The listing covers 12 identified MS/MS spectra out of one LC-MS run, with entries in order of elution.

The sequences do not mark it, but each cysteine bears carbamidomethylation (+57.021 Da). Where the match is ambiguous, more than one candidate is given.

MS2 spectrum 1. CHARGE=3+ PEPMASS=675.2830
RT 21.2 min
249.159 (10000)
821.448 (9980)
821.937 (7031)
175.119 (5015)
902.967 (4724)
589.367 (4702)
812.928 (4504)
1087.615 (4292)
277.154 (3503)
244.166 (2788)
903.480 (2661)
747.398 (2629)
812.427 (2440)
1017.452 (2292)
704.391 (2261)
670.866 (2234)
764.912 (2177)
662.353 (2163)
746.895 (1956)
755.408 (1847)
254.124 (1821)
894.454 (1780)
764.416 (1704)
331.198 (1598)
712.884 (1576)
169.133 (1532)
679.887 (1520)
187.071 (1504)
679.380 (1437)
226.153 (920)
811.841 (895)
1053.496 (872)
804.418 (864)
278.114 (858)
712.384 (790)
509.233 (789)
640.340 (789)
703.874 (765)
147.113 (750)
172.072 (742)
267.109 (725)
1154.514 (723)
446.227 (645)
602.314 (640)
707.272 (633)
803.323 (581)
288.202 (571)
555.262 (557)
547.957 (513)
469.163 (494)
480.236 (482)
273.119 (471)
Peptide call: GGGETSDHEHPVDMEDSPK
ID confidence: 90%
Matched peaks:
* 244.166 = y2
* 1017.452 = y9
* 331.198 = y3
* 226.153 = y2-H2O
* 811.841 = y14(2+)
* 509.233 = y9(2+)
* 147.113 = y1
* 172.072 = b3
* 1154.514 = y10
* 446.227 = y4
* 803.323 = y7-H2O

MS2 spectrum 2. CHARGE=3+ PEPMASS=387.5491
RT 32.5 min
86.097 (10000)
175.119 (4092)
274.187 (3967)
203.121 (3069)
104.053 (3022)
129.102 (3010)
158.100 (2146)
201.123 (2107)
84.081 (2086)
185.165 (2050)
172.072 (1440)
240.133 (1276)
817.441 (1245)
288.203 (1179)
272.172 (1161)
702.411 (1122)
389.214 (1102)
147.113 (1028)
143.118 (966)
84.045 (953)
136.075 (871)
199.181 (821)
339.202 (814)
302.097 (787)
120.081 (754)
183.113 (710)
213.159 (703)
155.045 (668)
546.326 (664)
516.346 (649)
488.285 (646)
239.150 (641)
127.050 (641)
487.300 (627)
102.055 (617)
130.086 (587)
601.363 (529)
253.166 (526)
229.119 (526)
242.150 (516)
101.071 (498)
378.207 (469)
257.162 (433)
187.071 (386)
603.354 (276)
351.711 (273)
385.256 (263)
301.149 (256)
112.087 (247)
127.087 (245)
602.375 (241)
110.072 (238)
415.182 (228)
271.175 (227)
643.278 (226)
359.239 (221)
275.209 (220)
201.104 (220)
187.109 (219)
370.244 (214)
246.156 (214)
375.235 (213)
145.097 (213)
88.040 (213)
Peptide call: MVLDGEIQKK
ID confidence: 99%
Matched peaks:
* 86.097 = Imm-L/I
* 203.121 = a2
* 104.053 = Imm-M
* 129.102 = y1-H2O
* 84.081 = Imm-K-NH3
* 817.441 = y7
* 702.411 = y6
* 147.113 = y1
* 84.045 = Imm-E-H2O
* 302.097 = internal DGE
* 516.346 = y4
* 102.055 = Imm-E
* 130.086 = y1-NH3
* 101.071 = Imm-Q
* 351.711 = y6(2+)
* 385.256 = y3-H2O
* 415.182 = internal LDGE
* 275.209 = y2
* 370.244 = internal IQK
* 88.040 = Imm-D

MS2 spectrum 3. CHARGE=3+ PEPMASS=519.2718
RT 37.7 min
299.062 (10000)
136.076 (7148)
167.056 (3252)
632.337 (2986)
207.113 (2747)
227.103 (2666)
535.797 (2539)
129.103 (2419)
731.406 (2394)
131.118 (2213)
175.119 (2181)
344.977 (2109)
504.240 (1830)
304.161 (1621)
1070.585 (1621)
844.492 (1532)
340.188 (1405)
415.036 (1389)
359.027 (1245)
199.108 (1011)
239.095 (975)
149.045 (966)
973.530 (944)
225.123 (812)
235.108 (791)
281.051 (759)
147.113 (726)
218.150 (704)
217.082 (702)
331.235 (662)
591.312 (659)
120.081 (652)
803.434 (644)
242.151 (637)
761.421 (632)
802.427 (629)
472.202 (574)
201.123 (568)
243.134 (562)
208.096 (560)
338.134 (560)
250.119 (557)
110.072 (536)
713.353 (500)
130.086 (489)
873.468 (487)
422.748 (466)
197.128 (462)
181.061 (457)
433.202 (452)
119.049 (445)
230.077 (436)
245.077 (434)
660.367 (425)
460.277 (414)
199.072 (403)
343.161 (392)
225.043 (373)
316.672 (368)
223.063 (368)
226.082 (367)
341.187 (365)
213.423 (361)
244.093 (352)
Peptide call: LQDEPELVKAEER
ID confidence: 99%
Matched peaks:
* 632.337 = y5
* 535.797 = y9(2+)
* 731.406 = y6
* 175.119 = y1
* 504.240 = y4
* 304.161 = y2
* 1070.585 = y9
* 844.492 = y7
* 340.188 = internal PEL
* 973.530 = y8
* 225.123 = b2-NH3
* 591.312 = y10-H2O(2+)
* 242.151 = b2
* 713.353 = y12-NH3(2+)
* 422.748 = y7(2+)
* 433.202 = y3
* 316.672 = y5(2+)
Likely co-fragmented peptide: YANDIEIAK, charge 2, m/z 518.77; its peaks: y1 147.113, y2 218.150, b2 235.108, y3 331.235, y4 460.277, y7 802.427, y8 873.468

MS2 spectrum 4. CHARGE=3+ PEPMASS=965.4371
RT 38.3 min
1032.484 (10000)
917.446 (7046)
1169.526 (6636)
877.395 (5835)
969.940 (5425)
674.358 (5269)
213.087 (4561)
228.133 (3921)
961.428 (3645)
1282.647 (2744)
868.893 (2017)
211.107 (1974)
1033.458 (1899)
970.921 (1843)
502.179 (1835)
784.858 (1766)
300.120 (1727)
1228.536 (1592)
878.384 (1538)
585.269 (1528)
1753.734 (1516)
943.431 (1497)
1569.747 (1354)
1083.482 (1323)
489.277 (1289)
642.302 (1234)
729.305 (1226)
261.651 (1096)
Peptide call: LNPDSSDNLGQGQGNDLHDNEGQSLNR
ID confidence: 90%
Matched peaks:
* 1032.484 = y9
* 917.446 = y8
* 1169.526 = y10
* 877.395 = y16(2+)
* 969.940 = y18(2+)
* 674.358 = y6
* 213.087 = internal PD
* 228.133 = b2
* 961.428 = y18-NH3(2+)
* 868.893 = y16-NH3(2+)
* 211.107 = b2-NH3
* 502.179 = internal PDSSD
* 784.858 = y14(2+)
* 300.120 = internal PDS
* 585.269 = y10(2+)
* 489.277 = y4
* 729.305 = b7

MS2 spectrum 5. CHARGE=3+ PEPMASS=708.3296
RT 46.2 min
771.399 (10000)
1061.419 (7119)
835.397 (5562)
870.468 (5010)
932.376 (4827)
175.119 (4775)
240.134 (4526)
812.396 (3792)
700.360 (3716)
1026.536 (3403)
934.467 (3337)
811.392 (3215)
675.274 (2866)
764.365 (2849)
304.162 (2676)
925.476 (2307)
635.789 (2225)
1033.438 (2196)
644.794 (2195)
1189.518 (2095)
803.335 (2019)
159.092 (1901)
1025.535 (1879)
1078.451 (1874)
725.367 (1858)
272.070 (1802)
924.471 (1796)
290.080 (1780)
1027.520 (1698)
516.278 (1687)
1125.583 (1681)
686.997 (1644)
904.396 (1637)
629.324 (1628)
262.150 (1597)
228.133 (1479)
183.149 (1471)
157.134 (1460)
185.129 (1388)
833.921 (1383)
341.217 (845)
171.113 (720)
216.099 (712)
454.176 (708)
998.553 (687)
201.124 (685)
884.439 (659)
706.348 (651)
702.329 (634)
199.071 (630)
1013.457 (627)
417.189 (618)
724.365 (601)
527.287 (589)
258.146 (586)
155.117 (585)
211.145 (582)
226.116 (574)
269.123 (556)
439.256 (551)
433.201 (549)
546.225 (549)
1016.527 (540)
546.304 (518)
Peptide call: ERMEEQEEKVAAM(ox)LEER
ID confidence: 99%
Matched peaks:
* 771.399 = y7-CH4SO
* 1061.419 = b8
* 835.397 = y7
* 870.468 = y8-CH4SO
* 932.376 = b7
* 175.119 = y1
* 700.360 = y6-CH4SO
* 934.467 = y8
* 675.274 = b5
* 764.365 = y6
* 304.162 = y2
* 635.789 = b10-H2O(2+)
* 644.794 = b10(2+)
* 1189.518 = b9
* 803.335 = b6
* 686.997 = parent-CH4SO(3+)
* 629.324 = y5-CH4SO
* 702.329 = parent-H2O(3+)
* 417.189 = b3
* 269.123 = b2-NH3
* 433.201 = y3
* 546.225 = b4

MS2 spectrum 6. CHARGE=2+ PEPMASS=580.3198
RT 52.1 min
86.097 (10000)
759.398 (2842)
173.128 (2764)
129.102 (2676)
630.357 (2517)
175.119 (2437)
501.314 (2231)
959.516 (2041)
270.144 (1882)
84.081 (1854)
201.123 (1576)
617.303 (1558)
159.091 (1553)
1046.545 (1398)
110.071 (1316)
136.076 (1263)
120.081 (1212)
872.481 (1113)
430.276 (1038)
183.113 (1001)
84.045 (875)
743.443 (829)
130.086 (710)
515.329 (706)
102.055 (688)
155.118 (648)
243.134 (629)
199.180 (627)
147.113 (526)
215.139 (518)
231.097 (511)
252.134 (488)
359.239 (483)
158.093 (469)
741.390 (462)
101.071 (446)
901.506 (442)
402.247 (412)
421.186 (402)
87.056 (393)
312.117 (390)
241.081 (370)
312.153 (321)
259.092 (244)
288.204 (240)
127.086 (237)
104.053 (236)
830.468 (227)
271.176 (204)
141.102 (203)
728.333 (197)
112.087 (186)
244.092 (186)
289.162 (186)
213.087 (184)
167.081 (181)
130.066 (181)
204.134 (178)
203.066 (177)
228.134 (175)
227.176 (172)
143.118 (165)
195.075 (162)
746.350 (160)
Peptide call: LSSLEEAAALR
ID confidence: 99%
Matched peaks:
* 86.097 = Imm-L/I
* 759.398 = y7
* 173.128 = a2
* 630.357 = y6
* 175.119 = y1
* 501.314 = y5
* 959.516 = y9
* 270.144 = b3-H2O
* 201.123 = b2
* 1046.545 = y10
* 872.481 = y8
* 430.276 = y4
* 183.113 = b2-H2O
* 84.045 = Imm-E-H2O
* 102.055 = Imm-E
* 243.134 = internal LE
* 215.139 = internal LE-CO
* 231.097 = internal EE-CO
* 359.239 = y3
* 158.093 = y1-NH3
* 741.390 = y7-H2O
* 241.081 = internal EE-H2O
* 259.092 = internal EE
* 288.204 = y2
* 271.176 = y2-NH3
* 112.087 = Imm-R-NH3
Likely co-fragmented peptide: GGLWEPVGCGK, charge 2, m/z 580.28; its peaks: y1 147.113, y2 204.134, b3 228.134, y4 421.186, y6 617.303, y7 746.350

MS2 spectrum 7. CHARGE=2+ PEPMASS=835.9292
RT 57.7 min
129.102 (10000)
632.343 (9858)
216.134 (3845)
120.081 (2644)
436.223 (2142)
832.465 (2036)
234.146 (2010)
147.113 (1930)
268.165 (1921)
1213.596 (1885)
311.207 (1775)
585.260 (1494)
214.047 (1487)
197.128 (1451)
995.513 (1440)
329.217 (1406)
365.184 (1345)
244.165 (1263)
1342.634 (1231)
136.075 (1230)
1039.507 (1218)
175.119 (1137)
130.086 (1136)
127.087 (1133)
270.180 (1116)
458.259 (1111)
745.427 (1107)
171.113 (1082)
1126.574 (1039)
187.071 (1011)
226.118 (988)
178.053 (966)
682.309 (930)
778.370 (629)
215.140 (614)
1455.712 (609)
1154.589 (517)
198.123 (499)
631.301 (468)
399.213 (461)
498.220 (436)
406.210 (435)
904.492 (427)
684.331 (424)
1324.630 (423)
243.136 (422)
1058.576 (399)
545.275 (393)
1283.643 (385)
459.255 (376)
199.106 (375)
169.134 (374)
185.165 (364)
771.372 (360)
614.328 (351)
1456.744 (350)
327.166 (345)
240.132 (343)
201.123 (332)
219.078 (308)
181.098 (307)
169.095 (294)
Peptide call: SKLESMYSIPVAMSK
ID confidence: 99%
Matched peaks:
* 129.102 = y1-H2O
* 632.343 = y6
* 216.134 = b2
* 436.223 = y4
* 832.465 = y8
* 234.146 = y2
* 147.113 = y1
* 268.165 = internal PVA
* 1213.596 = y11
* 311.207 = b3-H2O
* 197.128 = internal PV
* 995.513 = y9
* 329.217 = b3
* 365.184 = y3
* 1342.634 = y12
* 136.075 = Imm-Y
* 1039.507 = b9
* 130.086 = y1-NH3
* 458.259 = b4
* 745.427 = y7
* 171.113 = internal VA
* 1126.574 = y10
* 215.140 = internal LE-CO
* 1455.712 = y13
* 198.123 = b2-H2O
* 1324.630 = y12-H2O
* 243.136 = internal LE
* 199.106 = b2-NH3
* 169.134 = internal PV-CO
* 614.328 = y6-H2O
* 201.123 = internal SI
* 219.078 = internal SM

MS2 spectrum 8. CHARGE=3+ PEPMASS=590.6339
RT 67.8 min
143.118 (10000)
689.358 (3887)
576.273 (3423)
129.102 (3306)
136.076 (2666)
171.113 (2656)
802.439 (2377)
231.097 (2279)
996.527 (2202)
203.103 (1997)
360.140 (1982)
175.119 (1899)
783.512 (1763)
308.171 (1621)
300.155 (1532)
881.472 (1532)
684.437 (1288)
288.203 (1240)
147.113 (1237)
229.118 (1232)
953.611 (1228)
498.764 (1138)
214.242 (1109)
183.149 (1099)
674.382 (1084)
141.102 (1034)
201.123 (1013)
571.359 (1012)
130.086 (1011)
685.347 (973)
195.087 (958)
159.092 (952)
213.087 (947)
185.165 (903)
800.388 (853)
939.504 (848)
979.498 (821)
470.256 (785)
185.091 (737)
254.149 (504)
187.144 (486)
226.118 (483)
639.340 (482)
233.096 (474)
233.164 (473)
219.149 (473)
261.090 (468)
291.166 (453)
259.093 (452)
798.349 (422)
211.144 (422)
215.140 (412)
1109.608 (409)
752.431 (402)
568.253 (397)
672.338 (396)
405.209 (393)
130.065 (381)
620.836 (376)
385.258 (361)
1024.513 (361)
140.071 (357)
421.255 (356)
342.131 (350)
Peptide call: GITEEMIGHIIGNNGSK
ID confidence: 99%
Matched peaks:
* 143.118 = a2
* 689.358 = y7
* 576.273 = y6
* 129.102 = y1-H2O
* 171.113 = b2
* 802.439 = y8
* 231.097 = internal TE
* 996.527 = y10
* 203.103 = internal TE-CO
* 360.140 = internal TEE
* 308.171 = internal IGH
* 147.113 = y1
* 498.764 = y10(2+)
* 130.086 = y1-NH3
* 685.347 = y13(2+)
* 195.087 = internal GH
* 213.087 = internal TE-H2O
* 800.388 = y15(2+)
* 939.504 = y9
* 979.498 = y10-NH3
* 470.256 = y9(2+)
* 254.149 = b3-H2O
* 187.144 = internal IT-CO
* 233.096 = internal EM-CO
* 261.090 = internal EM
* 291.166 = y3
* 259.093 = internal EE
* 215.140 = internal IT
* 1109.608 = y11
* 672.338 = y7-NH3
* 405.209 = y4
* 620.836 = y12(2+)
* 421.255 = internal IGHI
* 342.131 = internal TEE-H2O

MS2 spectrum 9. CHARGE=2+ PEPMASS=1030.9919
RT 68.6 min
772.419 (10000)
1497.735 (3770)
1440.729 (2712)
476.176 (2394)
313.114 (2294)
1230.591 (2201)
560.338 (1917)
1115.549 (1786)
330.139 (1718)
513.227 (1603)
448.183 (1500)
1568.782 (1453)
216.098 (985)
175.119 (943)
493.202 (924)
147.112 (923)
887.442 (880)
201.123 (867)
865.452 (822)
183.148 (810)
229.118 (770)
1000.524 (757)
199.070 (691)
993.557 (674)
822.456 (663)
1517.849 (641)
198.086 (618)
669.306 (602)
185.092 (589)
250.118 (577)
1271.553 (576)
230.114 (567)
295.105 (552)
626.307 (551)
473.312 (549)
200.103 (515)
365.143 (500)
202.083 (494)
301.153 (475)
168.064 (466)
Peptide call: QSNYAGPIDDLDPDSNVLK
ID confidence: 99%
Matched peaks:
* 772.419 = y7
* 1497.735 = y14
* 1440.729 = y13
* 476.176 = b4-NH3
* 313.114 = b3-NH3
* 1230.591 = y11
* 560.338 = y5
* 1115.549 = y10
* 330.139 = b3
* 513.227 = internal PDSNV
* 1568.782 = y15
* 216.098 = b2
* 493.202 = b4
* 147.112 = y1
* 887.442 = y8
* 201.123 = internal ID-CO
* 229.118 = internal ID
* 1000.524 = y9
* 199.070 = b2-NH3
* 198.086 = b2-H2O
* 669.306 = internal PIDDLD
* 1271.553 = b12-H2O
* 473.312 = y4
* 365.143 = internal SNY
* 202.083 = internal SN

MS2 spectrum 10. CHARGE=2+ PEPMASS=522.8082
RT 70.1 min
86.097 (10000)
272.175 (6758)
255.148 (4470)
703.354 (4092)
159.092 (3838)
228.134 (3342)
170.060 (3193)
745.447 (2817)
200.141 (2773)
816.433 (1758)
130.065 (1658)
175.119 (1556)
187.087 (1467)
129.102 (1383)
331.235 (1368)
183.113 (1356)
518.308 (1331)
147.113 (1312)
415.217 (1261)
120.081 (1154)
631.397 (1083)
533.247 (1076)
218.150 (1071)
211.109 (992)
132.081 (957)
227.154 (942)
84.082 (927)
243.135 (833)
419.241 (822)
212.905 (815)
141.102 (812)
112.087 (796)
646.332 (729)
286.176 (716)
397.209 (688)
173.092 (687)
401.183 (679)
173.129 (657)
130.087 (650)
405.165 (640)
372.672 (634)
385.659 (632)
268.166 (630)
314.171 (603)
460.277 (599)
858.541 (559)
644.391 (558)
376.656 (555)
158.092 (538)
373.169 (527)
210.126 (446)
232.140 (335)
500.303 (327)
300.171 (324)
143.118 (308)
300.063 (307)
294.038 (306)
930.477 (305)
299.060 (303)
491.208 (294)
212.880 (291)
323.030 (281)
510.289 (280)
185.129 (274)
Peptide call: WITALELAK
ID confidence: 99%
Matched peaks:
* 86.097 = Imm-L/I
* 272.175 = a2
* 159.092 = Imm-W
* 745.447 = y7
* 200.141 = y2-H2O
* 129.102 = y1-H2O
* 331.235 = y3
* 147.113 = y1
* 415.217 = internal TALE
* 218.150 = y2
* 84.082 = Imm-K-NH3
* 286.176 = internal ITA
* 130.087 = y1-NH3
* 268.166 = internal ITA-H2O
* 314.171 = internal ALE
* 460.277 = y4
* 300.171 = b2

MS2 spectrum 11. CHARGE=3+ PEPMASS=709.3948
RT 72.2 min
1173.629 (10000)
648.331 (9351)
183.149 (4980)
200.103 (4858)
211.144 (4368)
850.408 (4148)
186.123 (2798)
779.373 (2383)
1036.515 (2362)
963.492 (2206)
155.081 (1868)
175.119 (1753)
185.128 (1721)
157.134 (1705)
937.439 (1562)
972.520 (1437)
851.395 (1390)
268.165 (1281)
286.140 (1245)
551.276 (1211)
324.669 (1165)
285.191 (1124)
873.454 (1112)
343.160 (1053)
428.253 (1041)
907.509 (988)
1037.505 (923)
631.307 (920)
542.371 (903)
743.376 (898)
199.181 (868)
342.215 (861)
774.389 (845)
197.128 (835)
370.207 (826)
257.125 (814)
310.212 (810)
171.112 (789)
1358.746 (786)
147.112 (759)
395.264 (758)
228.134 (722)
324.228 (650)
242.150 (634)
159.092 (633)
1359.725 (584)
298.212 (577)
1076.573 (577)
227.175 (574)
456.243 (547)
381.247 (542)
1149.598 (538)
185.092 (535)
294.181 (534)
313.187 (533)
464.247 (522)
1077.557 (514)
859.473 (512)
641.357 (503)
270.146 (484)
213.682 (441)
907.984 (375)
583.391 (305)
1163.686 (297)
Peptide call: GAALGLDGLGKPIIAMPSTTSR
ID confidence: 99%
Matched peaks:
* 1173.629 = y11
* 648.331 = y6
* 183.149 = internal PI-CO
* 200.103 = b3
* 211.144 = internal PI
* 850.408 = y8
* 186.123 = internal GK
* 779.373 = y7
* 963.492 = y9
* 175.119 = y1
* 185.128 = internal AL
* 157.134 = internal AL-CO
* 286.140 = internal GLD
* 551.276 = y5
* 324.669 = y6(2+)
* 285.191 = a4
* 343.160 = internal GLDG
* 631.307 = y6-NH3
* 199.181 = internal II-CO
* 342.215 = a5
* 370.207 = b5
* 171.112 = internal LG
* 1358.746 = y13
* 395.264 = internal PIIA
* 228.134 = internal GLG
* 324.228 = internal PII
* 242.150 = internal ALG
* 298.212 = internal IIA
* 1076.573 = y10
* 227.175 = internal II
* 185.092 = internal PS
* 313.187 = b4
* 464.247 = y4
* 1163.686 = b13

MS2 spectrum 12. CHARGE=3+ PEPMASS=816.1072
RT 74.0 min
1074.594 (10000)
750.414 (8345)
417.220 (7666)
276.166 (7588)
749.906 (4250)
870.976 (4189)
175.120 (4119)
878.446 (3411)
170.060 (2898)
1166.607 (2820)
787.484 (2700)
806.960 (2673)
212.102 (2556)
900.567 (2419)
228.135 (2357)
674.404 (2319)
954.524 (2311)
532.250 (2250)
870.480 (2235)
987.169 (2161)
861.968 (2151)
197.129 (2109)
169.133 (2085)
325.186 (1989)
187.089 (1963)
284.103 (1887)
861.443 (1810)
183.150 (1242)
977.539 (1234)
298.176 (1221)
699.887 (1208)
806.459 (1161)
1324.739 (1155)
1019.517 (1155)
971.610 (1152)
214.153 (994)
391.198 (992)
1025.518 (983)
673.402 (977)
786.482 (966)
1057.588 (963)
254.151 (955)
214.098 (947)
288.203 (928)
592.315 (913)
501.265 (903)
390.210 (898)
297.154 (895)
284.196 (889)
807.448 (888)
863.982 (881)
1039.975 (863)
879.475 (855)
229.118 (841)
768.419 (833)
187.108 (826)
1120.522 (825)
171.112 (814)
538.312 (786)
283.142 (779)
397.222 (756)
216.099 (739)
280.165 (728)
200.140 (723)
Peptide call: VSGDGIKPTVLASM(ox)PVQFVIDTR
ID confidence: 90%
Matched peaks:
* 1074.594 = y9
* 750.414 = y6
* 276.166 = y2
* 175.120 = y1
* 954.524 = b10
* 325.186 = internal PVQ
* 861.443 = y7-NH3
* 977.539 = y8
* 298.176 = internal PTV
* 391.198 = y3
* 284.196 = internal VLA
* 187.108 = b2
* 280.165 = internal PTV-H2O

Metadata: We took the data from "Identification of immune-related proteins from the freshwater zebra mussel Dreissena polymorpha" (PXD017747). The sample was taken from Dreissena polymorpha. Proteins were digested with trypsin. Measurements were performed with Q Exactive HF as the instrument.